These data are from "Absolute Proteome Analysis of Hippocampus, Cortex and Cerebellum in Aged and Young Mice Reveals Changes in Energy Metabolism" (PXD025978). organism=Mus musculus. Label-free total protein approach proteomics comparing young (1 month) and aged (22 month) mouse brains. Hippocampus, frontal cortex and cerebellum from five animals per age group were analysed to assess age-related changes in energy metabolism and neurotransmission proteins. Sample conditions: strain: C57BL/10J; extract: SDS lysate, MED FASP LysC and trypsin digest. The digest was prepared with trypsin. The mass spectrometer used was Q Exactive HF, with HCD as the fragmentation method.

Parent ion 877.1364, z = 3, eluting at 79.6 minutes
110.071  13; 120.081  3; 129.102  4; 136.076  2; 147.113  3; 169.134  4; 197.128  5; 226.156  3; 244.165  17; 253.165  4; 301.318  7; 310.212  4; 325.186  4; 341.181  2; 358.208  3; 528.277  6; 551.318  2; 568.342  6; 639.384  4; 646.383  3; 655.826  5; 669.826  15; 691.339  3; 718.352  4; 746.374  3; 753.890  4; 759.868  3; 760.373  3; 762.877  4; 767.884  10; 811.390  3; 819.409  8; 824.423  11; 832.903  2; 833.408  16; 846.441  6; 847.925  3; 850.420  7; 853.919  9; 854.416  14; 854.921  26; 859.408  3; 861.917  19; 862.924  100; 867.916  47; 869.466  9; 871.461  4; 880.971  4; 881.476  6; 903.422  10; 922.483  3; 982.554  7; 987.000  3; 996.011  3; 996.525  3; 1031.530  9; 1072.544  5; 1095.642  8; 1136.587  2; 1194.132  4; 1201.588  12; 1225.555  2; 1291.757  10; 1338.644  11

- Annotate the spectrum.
  244.165 y2 | 669.826 b11++ | 110.071 imm H | 1201.588 b10 | 1338.644 b11 | 824.423 b14++ | 1291.757 y12 | 767.884 b13++ | 869.466 y8 | 1031.530 b18++ | 1095.642 y10 | 982.554 y9 | 568.342 y5 | 881.476 b15++ iso1 | 846.441 b7 | 1072.544 b9 | 718.352 b12++ | 325.186 internal PLN | 880.971 b15++ | 639.384 y6 | 310.212 internal PVL | 871.461 parent-NH3+++ | 129.102 y1-H2O | 147.113 y1 | 226.156 y2-H2O | 996.011 b17++ | 358.208 y3 | 922.483 b16-H2O++ | 646.383 y12++ | 987.000 b17-H2O++ | 341.181 y3-NH3 | 1136.587 b20++ | 136.076 imm Y | 551.318 y5-NH3

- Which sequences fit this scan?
    YNELRVAPEEHPVLLTEAPLNPK (99%)

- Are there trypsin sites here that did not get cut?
  Yes: after R5 (1 in all).

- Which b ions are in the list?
  b7, b9, b10, b11, b12, b13, b14, b15, b17, b18 and b20.